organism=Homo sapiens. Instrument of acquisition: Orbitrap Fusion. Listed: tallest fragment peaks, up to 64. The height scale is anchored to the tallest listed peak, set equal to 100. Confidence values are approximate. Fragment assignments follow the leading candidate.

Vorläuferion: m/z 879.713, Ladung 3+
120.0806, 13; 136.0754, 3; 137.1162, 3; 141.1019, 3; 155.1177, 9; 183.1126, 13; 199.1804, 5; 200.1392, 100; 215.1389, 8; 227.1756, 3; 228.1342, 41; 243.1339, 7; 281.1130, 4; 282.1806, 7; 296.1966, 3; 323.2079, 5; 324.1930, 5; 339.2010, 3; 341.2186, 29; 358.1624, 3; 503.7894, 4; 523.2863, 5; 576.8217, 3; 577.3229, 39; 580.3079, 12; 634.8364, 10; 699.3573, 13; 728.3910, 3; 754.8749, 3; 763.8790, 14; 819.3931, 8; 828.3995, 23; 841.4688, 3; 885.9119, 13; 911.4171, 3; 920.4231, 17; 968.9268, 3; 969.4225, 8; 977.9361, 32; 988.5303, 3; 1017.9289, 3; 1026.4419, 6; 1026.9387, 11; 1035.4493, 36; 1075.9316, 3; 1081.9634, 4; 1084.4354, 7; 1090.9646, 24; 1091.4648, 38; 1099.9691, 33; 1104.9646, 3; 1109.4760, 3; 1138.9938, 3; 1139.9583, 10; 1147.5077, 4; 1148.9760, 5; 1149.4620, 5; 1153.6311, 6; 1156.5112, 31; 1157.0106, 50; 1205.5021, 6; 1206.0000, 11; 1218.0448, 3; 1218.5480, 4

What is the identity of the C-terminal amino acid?
Arginine, written R.

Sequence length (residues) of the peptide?
22 amino acid residues.

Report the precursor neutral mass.
Subtract 1.00728 from the m/z and multiply the result by 3: 2636.117 Da.

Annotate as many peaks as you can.
200.1392 a_2 | 1157.0106 y_20-H3PO4^2 M+1 | 228.1342 b_2 | 577.3229 y_10^2 | 1035.4493 y_18-H3PO4^2 | 1099.9691 y_19-H3PO4^2 | 977.9361 y_17-H3PO4^2 | 1156.5112 y_20-H3PO4^2 | 341.2186 b_3 | 828.3995 y_14^2 | 920.4231 y_16-H3PO4^2 | 763.8790 y_13^2 | 120.0806 imm(F) | 699.3573 y_12^2 | 885.9119 y_15^2 | 580.3079 y_6 | 1206.0000 y_20^2 M+1 | 1139.9583 y_19-H2O^2 | 634.8364 y_11^2 | 215.1389 LE-CO internal | 819.3931 y_14-H2O^2 | 243.1339 LE internal | 1084.4354 y_18^2 | 282.1806 y_2 | 1205.5021 y_20^2 | 1153.6311 y_10 | 323.2079 b_3-H2O | 324.1930 b_3-NH3 | 523.2863 y_5 | 199.1804 LL-CO internal | 503.7894 y_9^2 | 754.8749 y_13-H2O^2 | 339.2010 y_3 | 1075.9316 y_18-NH3^2 | 358.1624 LED internal | 227.1756 LL internal | 1017.9289 y_17-H2O^2

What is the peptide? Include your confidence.
#1 NLLEDDS[Phospho]DEEEDFFLR[Label:13C(6)15N(4)]GPSGPR[Label:13C(6)15N(4)] (confident)

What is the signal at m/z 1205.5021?
m/z 1205.5021 = y_20^2; the last 20 residues (LEDDSDEEEDFFLRGPSGPR), charge 2+.